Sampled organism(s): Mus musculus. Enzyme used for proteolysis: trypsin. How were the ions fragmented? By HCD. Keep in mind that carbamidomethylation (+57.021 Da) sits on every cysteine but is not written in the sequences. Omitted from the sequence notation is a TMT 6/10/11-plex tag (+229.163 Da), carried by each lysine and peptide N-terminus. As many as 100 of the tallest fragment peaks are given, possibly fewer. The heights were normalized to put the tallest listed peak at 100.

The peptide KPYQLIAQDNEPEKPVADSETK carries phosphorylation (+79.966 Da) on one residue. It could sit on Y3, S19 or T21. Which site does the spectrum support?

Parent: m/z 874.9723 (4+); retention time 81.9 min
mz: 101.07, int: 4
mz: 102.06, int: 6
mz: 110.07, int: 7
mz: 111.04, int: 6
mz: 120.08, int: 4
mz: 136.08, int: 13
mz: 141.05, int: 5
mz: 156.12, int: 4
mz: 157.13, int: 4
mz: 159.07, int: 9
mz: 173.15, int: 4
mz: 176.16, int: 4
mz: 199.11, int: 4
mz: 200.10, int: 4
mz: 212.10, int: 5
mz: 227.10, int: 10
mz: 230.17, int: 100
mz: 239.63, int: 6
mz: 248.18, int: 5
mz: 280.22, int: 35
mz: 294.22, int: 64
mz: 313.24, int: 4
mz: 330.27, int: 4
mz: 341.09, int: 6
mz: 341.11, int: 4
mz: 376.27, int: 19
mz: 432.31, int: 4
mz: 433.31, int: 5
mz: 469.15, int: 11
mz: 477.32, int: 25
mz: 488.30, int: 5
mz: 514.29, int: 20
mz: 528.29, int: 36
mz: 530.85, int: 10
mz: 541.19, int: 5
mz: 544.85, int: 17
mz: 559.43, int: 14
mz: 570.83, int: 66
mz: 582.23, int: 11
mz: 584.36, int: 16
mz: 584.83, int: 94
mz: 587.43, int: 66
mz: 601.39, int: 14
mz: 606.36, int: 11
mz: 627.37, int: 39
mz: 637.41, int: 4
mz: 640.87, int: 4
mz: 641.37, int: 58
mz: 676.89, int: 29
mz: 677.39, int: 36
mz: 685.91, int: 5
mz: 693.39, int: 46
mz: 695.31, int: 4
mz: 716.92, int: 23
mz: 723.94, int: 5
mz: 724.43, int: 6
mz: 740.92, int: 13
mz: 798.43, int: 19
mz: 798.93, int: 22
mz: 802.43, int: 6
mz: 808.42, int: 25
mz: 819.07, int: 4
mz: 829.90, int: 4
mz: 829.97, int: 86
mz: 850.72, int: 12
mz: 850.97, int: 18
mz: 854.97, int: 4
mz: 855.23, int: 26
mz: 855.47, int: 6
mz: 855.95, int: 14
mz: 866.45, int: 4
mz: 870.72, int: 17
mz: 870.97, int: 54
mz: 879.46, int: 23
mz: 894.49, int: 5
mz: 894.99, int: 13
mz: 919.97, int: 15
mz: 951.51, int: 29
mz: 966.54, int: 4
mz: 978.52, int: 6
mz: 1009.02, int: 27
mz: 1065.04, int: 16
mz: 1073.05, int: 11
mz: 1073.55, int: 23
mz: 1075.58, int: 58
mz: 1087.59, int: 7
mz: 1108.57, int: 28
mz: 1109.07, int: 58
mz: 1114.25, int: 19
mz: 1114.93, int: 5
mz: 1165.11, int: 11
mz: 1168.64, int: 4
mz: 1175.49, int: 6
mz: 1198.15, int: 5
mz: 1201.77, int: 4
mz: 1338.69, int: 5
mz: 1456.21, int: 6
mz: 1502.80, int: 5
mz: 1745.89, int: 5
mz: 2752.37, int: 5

Assigned site Y3: KPY[Phospho]QLIAQDNEPEKPVADSETK. Take b5++ at 584.83, b6++ at 641.37 and y11++ at 829.97: this evidence fits Y3 and not S19. b5++ at 584.83, b6++ at 641.37 and y11++ at 829.97 can be matched with the modification on Y3, but not with it on T21.

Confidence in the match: secure, 99%
Peak identities: Imm-Q = 101.07; Imm-E = 102.06; Imm-Y = 136.08; int EP-CO = 199.11; int AQ = 200.10; int EP = 227.10; cleaved tag = 230.17; b1++ = 294.22; int PY[Phospho] = 341.09; y1+ = 376.27; int PY[Phospho]Q = 469.15; y2+ = 477.32; b4++ = 528.29; a1+ = 559.43; int PY[Phospho]QL = 582.23; int PEK = 584.36; b5++ = 584.83; b1+ = 587.43; y3+ = 606.36; b6++ = 641.37; b7++ = 676.89; b7++ M+1 = 677.39; y4+ = 693.39; int PY[Phospho]QLI = 695.31; y9++ = 716.92; b8++ = 740.92; b9++ = 798.43; b9++ M+1 = 798.93; y5+ = 808.42; y11++ = 829.97; p-NH3++++ = 870.72; p-NH3++++ M+1 = 870.97; y6+ = 879.46; y12++ = 894.49; b11++ = 919.97; y13++ = 951.51; y7+ = 978.52; y14++ = 1009.02; y15++ = 1073.05; y15++ M+1 = 1073.55; y8+ = 1075.58; y16++ = 1108.57; y16++ M+1 = 1109.07; y17++ = 1165.11; b5+ = 1168.64